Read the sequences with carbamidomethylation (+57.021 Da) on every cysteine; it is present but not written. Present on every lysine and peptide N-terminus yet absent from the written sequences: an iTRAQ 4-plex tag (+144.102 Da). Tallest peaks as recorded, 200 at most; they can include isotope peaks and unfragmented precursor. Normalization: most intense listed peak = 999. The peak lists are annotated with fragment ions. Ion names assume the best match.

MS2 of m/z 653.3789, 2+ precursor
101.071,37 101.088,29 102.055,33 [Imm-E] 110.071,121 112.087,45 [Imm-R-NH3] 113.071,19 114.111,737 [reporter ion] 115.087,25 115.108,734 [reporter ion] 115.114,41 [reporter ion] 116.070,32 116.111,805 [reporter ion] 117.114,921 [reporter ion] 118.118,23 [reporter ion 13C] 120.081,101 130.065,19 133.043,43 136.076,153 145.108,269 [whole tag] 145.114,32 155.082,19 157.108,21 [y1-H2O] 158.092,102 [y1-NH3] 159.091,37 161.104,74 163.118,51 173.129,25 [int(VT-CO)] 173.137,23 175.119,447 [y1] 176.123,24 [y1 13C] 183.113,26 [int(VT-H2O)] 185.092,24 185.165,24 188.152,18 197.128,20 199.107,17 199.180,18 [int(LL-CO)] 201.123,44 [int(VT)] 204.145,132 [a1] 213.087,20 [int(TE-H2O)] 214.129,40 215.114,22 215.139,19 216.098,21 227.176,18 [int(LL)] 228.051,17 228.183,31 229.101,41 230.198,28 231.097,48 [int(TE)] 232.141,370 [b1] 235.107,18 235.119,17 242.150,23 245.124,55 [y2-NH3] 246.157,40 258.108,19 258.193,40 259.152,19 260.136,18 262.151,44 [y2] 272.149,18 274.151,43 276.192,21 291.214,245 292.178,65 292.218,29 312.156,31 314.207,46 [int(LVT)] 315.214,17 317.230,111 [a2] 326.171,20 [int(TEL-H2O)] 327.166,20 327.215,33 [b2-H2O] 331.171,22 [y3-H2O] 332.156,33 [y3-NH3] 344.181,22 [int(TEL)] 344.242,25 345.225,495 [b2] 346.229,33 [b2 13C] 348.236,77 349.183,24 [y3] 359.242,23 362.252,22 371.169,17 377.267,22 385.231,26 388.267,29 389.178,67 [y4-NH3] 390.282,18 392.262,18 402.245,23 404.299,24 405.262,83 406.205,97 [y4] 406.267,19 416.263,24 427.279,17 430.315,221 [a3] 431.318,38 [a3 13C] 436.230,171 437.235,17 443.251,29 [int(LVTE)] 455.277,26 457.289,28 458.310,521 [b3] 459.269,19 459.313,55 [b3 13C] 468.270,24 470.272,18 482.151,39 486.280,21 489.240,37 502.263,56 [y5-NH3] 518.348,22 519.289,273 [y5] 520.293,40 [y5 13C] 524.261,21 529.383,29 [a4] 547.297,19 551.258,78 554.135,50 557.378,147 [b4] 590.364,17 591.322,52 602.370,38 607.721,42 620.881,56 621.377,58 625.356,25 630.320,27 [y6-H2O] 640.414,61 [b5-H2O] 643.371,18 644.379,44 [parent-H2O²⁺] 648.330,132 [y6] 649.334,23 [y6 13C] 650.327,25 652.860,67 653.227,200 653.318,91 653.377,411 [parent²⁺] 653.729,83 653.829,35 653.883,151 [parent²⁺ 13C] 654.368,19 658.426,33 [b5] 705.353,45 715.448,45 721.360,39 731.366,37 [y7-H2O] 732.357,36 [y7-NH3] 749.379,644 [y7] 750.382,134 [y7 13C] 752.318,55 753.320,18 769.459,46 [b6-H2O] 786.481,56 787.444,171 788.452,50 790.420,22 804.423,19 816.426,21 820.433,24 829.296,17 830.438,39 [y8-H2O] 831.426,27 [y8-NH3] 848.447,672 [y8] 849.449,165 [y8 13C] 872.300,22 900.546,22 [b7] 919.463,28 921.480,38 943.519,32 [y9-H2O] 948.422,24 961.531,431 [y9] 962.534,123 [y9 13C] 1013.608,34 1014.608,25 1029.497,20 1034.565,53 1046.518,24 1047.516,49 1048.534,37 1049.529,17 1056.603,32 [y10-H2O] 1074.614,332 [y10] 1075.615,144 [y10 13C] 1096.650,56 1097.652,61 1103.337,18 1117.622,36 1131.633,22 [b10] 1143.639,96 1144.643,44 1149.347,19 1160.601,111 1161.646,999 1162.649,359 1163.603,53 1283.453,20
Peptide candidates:
#1 SLLVTELGSSR: 99%
Calculated monoisotopic mass: 1304.7422 Da; Precursor error: +0.8 ppm; Matched intensity: 63%; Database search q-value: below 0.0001; Protein: Inositol monophosphatase 1 (Impa1, O55023); Protein positions: 157-167; Observed mass: 1304.743 Da; Residues whose order the peaks leave open: none

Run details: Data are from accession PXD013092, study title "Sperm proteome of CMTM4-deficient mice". Organism of origin: Mus musculus. Sample details: material: sperm; itraq mix: Cmtm4 knockout and wild type. Digestion: trypsin. Tandem mass spectra were obtained on Q Exactive.